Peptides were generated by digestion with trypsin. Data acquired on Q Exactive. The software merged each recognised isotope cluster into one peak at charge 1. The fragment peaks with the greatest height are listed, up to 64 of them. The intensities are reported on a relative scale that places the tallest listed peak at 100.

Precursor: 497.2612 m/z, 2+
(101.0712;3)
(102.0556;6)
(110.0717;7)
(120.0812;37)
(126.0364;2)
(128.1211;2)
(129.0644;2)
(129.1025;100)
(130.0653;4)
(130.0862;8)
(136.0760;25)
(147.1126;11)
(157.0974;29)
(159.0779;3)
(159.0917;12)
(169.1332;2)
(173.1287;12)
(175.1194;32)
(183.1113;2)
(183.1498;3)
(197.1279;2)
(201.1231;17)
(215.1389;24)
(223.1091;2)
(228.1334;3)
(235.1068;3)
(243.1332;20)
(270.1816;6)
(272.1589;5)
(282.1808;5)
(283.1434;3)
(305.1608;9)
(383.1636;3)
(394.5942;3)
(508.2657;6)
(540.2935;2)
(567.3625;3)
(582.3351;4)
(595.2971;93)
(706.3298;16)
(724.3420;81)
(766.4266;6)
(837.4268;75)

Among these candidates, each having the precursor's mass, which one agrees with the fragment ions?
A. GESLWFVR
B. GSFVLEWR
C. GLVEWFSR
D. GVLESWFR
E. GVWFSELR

Chosen: D (GVLESWFR).

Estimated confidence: very high
Ions assigned: 175.1194 -> y1, 508.2657 -> y3, 595.2971 -> y4, 724.3420 -> y5, 837.4268 -> y6, 157.0974 -> b2, 270.1816 -> b3, 305.1608 -> y2-NH3, 706.3298 -> y5-H2O, 129.1025 -> a2, 215.1389 -> int(LE-CO), 243.1332 -> int(LE), 102.0556 -> imm. E, 120.0812 -> imm. F, 159.0917 -> imm. W